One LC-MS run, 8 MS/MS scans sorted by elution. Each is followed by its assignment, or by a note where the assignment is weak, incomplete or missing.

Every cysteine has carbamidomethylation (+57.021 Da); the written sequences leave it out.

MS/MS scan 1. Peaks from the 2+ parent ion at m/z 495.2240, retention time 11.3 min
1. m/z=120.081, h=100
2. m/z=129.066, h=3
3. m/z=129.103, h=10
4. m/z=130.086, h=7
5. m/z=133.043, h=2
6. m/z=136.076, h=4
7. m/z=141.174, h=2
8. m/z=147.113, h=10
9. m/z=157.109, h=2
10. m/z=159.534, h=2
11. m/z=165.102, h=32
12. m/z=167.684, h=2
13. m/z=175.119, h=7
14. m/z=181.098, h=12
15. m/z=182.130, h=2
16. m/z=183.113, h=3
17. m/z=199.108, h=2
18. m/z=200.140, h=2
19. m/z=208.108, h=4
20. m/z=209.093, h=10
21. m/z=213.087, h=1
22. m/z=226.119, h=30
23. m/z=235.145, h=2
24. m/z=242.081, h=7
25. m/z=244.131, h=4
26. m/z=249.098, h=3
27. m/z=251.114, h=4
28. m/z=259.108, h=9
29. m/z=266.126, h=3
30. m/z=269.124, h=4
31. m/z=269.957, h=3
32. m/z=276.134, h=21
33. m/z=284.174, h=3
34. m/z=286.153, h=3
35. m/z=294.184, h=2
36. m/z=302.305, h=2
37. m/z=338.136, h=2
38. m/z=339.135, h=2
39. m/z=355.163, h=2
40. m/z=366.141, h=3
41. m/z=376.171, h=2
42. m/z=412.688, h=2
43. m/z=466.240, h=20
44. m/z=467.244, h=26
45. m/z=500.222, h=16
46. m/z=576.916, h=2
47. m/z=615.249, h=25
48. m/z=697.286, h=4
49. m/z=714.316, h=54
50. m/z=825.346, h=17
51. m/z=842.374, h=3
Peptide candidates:
1. FQVDNN[-17.0265]NR (25%)
2. FQVDNNN[-17.0265]R (25%)
3. FQVDN[-17.0265]NNR (25%)
4. anything else (25%)
The fragments leave the site open.
Annotation (top candidate):
F immonium 120.08
y1-H2O 157.11
y1 175.12
b2-NH3 259.11
b2 276.13
y7-H2O++ 412.69
y4 500.22
y5 615.25
y6-NH3 697.29
y6 714.32
y7-NH3 825.35
y7 842.37

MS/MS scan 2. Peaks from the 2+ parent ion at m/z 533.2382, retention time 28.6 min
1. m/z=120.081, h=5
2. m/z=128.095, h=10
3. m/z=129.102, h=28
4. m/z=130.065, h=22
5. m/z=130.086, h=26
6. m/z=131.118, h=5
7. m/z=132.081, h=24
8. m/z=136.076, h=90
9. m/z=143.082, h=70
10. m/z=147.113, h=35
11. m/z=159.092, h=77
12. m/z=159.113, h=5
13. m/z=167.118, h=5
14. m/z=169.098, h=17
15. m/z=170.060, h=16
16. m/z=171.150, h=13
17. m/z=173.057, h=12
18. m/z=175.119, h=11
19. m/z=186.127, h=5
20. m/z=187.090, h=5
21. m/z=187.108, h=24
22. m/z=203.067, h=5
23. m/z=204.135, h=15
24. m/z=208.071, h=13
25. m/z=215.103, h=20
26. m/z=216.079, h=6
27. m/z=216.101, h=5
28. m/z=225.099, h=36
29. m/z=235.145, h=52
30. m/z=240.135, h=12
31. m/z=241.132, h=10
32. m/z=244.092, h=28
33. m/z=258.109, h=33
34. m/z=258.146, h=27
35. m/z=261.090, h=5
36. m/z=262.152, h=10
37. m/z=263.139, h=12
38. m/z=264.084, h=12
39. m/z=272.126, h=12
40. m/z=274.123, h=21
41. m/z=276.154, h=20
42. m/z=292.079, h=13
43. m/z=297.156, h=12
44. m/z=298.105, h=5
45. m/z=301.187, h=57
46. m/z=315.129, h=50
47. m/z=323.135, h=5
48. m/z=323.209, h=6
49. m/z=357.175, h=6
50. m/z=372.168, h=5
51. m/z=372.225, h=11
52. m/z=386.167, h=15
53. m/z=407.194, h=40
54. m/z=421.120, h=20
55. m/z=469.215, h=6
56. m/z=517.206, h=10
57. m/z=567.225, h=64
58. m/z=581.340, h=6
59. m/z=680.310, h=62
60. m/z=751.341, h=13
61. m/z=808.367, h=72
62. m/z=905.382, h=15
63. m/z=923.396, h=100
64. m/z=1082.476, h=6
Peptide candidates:
1. [+43.0058]-VDGALCMEK (90%)
Annotation:
y1-H2O 129.10
y1-NH3 130.09
b1 143.08
y1 147.11
internal DG 173.06
internal DGA 244.09
b2 258.11
y2-H2O 258.15
internal ME 261.09
internal CM-CO 264.08
internal LC 274.12
y2 276.15
internal CM 292.08
b3 315.13
internal DGAL 357.18
b4 386.17
y3 407.19
internal CME 421.12
y4 567.23
y5 680.31
y6 751.34
y7 808.37
y8-H2O 905.38
y8 923.40

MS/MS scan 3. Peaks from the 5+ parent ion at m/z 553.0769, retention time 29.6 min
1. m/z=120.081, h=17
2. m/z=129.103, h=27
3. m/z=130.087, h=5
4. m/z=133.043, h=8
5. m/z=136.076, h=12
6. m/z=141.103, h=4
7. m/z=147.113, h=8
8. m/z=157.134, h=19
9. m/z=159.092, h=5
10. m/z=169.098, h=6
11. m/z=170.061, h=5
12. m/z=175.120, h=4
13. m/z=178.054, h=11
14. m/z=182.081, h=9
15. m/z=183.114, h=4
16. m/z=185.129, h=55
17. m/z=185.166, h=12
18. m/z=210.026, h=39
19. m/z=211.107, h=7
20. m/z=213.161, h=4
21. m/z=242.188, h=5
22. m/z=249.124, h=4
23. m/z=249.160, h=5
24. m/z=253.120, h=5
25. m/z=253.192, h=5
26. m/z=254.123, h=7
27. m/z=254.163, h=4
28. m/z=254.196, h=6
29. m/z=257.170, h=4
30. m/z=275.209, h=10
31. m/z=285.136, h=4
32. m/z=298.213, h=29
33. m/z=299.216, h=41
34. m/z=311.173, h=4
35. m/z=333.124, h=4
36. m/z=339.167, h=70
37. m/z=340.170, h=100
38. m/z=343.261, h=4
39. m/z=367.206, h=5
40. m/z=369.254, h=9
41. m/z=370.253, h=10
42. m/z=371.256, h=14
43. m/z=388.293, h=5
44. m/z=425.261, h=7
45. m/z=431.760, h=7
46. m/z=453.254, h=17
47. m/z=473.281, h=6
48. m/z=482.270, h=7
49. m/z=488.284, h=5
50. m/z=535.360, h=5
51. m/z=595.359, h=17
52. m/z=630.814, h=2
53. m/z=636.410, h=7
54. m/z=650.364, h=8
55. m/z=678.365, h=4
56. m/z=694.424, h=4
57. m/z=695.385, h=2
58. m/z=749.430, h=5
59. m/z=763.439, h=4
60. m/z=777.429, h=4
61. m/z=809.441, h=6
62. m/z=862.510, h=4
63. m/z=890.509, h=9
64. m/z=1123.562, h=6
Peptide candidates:
1. ALLAFQESKNLCEAMENFM[+15.9949]QQLK picked at isotope +2 (20%)
2. ALLAFQESKNLCEAM[+15.9949]ENFMQQLK picked at isotope +2 (15%)
3. anything else (65%)
The fragments leave the site open.
Annotation (top candidate):
F immonium 120.08
y1-H2O 129.10
y1-NH3 130.09
C(cam) immonium 133.04
y1 147.11
a2 157.13
b2 185.13
y2-H2O 242.19
b3 298.21
b4 369.25

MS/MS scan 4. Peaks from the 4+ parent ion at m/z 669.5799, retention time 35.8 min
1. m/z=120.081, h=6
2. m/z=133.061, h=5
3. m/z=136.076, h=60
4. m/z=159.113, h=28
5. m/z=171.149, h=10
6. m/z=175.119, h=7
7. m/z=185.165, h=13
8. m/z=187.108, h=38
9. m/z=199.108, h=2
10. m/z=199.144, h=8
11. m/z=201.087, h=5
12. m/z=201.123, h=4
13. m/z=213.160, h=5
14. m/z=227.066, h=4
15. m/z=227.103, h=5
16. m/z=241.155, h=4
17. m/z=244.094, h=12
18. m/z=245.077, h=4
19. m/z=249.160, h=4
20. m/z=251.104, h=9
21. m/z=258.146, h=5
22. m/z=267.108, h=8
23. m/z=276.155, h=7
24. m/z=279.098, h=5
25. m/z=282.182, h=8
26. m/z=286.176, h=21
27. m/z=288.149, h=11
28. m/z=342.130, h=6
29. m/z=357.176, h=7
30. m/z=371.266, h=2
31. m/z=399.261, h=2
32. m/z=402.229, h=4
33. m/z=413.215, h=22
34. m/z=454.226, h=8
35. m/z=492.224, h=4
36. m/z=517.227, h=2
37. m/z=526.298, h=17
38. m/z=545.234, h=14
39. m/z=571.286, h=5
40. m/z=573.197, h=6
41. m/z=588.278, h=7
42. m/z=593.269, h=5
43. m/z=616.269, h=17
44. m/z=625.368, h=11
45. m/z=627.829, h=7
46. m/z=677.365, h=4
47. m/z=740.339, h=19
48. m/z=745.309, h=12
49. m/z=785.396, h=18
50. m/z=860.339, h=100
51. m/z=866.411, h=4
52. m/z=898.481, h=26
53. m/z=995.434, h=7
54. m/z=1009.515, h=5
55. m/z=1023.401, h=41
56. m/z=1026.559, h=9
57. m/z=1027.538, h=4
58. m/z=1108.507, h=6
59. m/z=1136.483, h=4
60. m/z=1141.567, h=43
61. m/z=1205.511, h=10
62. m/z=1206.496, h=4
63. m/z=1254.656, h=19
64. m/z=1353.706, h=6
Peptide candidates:
1. RMPCAEDYLSVVLN[+0.9840]QLCVLHEK (50%)
2. RMPCAEDYLSVVLNQ[+0.9840]LCVLHEK (50%)
The fragments leave the site open.
Annotation (top candidate):
Y immonium 136.08
internal SV-CO 159.11
internal VV-CO 171.15
internal VL-CO 185.17
internal SV 187.11
internal VV 199.14
internal AE 201.09
internal LS 201.12
internal VL 213.16
internal ED-H2O 227.07
internal N[+0.9840]Q 244.09
internal ED 245.08
internal DY-CO 251.10
y2-H2O 258.15
internal HE 267.11
y2 276.16
internal DY 279.10
internal SVV 286.18
b2 288.15
internal LN[+0.9840]Q 357.18
internal LSVV 399.26
y3 413.22
y4 526.30
b4 545.23
y9++ 571.29
internal PCAED 573.20
a5 588.28
b5 616.27
y5 625.37
y10++ 627.83
y11++ 677.37
b6 745.31
y6 785.40
b7 860.34
y7 898.48
y8-NH3 1009.52
b8 1023.40
b9 1136.48
y9 1141.57
b10-H2O 1205.51
b10-NH3 1206.50
y10 1254.66
y11 1353.71

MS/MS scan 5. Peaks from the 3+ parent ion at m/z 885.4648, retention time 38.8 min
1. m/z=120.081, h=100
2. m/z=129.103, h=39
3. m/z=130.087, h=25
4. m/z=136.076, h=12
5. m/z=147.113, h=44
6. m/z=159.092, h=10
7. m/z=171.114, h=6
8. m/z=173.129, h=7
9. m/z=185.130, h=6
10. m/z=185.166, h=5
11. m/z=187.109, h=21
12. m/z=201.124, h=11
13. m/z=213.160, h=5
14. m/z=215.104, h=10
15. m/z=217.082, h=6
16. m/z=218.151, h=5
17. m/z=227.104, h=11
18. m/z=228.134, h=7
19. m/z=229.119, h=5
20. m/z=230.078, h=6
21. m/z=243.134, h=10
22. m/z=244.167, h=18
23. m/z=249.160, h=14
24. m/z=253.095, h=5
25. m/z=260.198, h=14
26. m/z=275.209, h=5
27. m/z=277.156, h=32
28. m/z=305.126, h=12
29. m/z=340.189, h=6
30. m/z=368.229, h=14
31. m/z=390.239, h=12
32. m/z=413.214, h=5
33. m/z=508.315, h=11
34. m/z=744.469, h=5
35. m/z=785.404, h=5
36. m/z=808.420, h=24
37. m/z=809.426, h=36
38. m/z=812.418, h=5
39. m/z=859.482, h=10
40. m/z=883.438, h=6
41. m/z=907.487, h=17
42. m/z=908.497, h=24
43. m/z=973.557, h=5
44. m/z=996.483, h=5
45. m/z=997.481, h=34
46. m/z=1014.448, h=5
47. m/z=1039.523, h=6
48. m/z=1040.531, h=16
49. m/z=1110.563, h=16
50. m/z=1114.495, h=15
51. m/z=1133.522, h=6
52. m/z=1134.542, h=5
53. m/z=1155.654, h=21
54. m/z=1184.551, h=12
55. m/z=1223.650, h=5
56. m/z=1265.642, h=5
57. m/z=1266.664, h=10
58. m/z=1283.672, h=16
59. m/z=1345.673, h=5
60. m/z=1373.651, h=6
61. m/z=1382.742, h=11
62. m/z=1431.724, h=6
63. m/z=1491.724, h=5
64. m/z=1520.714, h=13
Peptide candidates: not identified

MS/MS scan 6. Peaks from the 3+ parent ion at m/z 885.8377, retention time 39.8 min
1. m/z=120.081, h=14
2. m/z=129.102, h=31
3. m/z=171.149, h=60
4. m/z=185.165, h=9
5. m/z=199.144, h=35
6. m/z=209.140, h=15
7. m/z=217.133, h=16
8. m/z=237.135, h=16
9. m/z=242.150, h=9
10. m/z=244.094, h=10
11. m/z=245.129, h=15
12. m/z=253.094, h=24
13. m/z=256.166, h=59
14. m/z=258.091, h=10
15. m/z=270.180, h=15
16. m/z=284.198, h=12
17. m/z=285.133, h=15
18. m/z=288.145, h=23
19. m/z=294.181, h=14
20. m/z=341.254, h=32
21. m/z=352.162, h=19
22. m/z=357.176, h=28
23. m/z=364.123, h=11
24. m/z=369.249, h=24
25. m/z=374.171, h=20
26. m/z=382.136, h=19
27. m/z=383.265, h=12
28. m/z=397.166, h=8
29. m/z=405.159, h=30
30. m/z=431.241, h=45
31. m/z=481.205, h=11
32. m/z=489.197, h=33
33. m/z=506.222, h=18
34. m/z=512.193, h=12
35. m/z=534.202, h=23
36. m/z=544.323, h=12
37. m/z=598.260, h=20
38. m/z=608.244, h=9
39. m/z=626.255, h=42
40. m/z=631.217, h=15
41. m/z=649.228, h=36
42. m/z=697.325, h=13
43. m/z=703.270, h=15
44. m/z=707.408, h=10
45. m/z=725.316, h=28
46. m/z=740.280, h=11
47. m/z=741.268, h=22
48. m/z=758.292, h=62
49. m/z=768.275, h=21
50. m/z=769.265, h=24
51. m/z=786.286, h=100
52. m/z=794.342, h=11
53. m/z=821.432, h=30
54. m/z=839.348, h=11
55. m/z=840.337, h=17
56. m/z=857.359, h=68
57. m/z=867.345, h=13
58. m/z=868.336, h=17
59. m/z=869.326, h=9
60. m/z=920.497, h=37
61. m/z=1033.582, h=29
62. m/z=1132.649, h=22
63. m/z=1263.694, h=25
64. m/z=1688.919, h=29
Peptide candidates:
1. VVGLIQDLKPNTIMVLVNYIHFK picked at isotope +1 (60%)
2. VVGLIQ[+0.9840]DLKPNTIMVLVNYIHFK (15%)
3. VVGLIQDLKPN[+0.9840]TIMVLVNYIHFK (10%)
4. anything else (15%)
Annotation (top candidate):
F immonium 120.08
y1-H2O 129.10
a2 171.15
b2 199.14
b3 256.17
internal VGL 270.18
internal GLI 284.20
y2 294.18
a4 341.25
internal IQD 357.18
b4 369.25
internal VGLI 383.27
y3 431.24
y4 544.32
b7-H2O 707.41
y6 821.43
y7 920.50
y8 1033.58
y9 1132.65
y10 1263.69
y14 1688.92

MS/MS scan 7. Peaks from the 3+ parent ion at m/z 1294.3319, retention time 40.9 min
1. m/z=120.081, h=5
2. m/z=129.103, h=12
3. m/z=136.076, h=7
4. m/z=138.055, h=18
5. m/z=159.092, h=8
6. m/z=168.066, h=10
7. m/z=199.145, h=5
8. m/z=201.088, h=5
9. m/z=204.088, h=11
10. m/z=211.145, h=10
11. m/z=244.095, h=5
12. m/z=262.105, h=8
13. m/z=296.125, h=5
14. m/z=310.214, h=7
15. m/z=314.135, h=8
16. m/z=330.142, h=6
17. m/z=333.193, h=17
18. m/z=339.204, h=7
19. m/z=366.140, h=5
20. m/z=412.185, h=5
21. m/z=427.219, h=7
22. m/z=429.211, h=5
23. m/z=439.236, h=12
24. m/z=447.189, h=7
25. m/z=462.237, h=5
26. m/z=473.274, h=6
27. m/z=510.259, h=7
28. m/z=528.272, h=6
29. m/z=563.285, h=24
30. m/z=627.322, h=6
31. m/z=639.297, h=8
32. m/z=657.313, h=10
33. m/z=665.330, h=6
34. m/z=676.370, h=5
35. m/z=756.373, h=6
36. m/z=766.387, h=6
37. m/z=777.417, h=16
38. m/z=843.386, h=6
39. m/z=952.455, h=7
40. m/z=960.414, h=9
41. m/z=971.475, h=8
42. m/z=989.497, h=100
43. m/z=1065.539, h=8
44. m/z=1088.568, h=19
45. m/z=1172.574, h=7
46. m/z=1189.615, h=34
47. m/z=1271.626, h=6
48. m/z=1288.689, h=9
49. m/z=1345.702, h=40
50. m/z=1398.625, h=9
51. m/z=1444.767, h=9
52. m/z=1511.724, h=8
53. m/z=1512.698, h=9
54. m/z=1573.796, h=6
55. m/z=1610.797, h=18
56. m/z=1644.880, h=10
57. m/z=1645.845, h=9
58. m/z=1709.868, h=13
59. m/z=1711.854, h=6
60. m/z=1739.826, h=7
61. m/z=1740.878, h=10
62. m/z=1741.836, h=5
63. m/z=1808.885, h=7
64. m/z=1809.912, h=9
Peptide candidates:
1. KYFPETWIW[+31.9898]DLVVVNSAGVAEVGVTVPDTITEWK (85%)
2. anything else (15%)
Annotation:
F immonium 120.08
y1-H2O 129.10
Y immonium 136.08
W immonium 159.09
internal VV 199.15
internal AE 201.09
internal PDT-H2O 296.13
internal PDT 314.14
internal NSAG 330.14
y2 333.19
internal PDTI 427.22
b3 439.24
internal IW[+31.9898]D 447.19
y3 462.24
internal PDTIT 528.27
y4 563.29
internal PDTITE 657.31
b5 665.33
y5 676.37
b11++ 756.37
b6 766.39
y6 777.42
b7 952.46
y8-H2O 971.48
y8 989.50
b8 1065.54
y9 1088.57
y10-NH3 1172.57
y10 1189.62
y11 1288.69
y12 1345.70
b10 1398.63
y13 1444.77
b11 1511.72
y14 1573.80
b12 1610.80
b13 1709.87

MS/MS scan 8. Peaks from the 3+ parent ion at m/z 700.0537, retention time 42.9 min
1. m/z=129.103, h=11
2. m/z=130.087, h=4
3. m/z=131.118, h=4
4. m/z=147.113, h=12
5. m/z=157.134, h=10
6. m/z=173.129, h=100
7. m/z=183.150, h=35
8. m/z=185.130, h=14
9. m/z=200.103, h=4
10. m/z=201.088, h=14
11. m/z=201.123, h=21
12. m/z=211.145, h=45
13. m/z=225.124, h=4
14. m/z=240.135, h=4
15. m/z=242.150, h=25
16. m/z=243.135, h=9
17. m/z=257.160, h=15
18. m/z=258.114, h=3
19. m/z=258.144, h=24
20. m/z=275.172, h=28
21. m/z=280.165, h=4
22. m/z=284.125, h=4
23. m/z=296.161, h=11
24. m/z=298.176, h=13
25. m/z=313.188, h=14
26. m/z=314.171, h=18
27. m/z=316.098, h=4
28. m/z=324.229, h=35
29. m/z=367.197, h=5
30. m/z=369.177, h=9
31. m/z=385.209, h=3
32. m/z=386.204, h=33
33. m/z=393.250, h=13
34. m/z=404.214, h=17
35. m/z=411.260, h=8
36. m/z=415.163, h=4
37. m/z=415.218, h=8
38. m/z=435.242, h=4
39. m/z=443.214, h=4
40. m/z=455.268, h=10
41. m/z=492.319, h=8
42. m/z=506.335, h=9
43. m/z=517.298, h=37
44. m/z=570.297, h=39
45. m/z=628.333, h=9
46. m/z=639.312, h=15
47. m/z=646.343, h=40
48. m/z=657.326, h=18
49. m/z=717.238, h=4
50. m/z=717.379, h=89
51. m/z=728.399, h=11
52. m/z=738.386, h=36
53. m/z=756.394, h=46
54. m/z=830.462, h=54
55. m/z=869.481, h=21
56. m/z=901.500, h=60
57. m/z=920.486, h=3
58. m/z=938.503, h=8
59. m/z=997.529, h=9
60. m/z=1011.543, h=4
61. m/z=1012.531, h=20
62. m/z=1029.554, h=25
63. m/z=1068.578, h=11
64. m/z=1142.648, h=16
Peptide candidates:
1. SLPLLMDSVIQALAELEQK (98%)
Annotation:
y1-H2O 129.10
y1-NH3 130.09
y1 147.11
internal AL-CO 157.13
a2 173.13
internal LP-CO 183.15
internal AL 185.13
internal QA 200.10
internal AE 201.09
b2 201.12
internal LP 211.15
internal EL-H2O 225.12
internal IQ 242.15
internal EL 243.14
y2-H2O 257.16
y2-NH3 258.14
y2 275.17
b3-H2O 280.17
internal LAE-H2O 296.16
b3 298.18
internal IQA 313.19
internal LAE 314.17
internal LPL 324.23
internal ALAE 385.21
y3-H2O 386.20
b4-H2O 393.25
y3 404.21
b4 411.26
internal DSVI 415.22
internal AELE 443.21
internal PLLM 455.27
b5-H2O 506.34
y4 517.30
internal PLLMD 570.30
y5-H2O 628.33
y5 646.34
internal PLLMDS 657.33
y6 717.38
y7 830.46
y8 901.50
b9-H2O 938.50
y9-H2O 1011.54
y9-NH3 1012.53
y9 1029.55
y10 1142.65

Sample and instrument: The sample analysed here came from Homo sapiens. Serum diluted in 8 M urea, reduced (DTT), alkylated (IAA), trypsin digested, SepPak desalted; 500 ng on EASY-nLC 1200 with 40 cm C18 column, Q Exactive HF, data-dependent top-15 HCD. Sample conditions: material: serum; clinical group: HLA-conferred type 1 diabetes risk. Enzyme used for proteolysis: trypsin. Spectra from Q Exactive HF, fragmentation method HCD.